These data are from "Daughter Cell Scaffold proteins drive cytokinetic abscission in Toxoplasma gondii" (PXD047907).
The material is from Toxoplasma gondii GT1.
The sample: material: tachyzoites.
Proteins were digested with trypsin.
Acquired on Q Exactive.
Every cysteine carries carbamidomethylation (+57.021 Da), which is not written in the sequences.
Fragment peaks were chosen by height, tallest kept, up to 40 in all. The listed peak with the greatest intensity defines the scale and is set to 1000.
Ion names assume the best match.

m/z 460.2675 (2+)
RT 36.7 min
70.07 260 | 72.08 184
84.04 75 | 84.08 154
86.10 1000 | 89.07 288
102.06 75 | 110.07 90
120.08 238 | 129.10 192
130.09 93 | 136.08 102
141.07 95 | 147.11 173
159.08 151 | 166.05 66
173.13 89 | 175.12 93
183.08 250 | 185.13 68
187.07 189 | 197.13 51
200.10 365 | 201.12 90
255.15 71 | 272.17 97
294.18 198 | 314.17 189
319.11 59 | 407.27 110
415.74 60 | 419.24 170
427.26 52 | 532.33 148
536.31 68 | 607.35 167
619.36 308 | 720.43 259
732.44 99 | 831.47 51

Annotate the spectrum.
y1 +K (147.11), y2 +F (294.18), y3 +L (407.27), y4 +E (536.31), y5 +A (607.35), y6 +L (720.43), b2 +AQ (200.10), y1-H2O (129.10), y1-NH3 (130.09), y7-NH3 (831.47), y7-H2O^2+ (415.74), b2-NH3 (183.08), LA internal (185.13), LAE internal (314.17), LAEL internal (427.26), imm E-H2O (84.04), imm K-NH3 (84.08), imm L/I (86.10), imm E (102.06), imm F (120.08)

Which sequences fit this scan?
AQLAELFK
How sure: 0.99
Also possible: -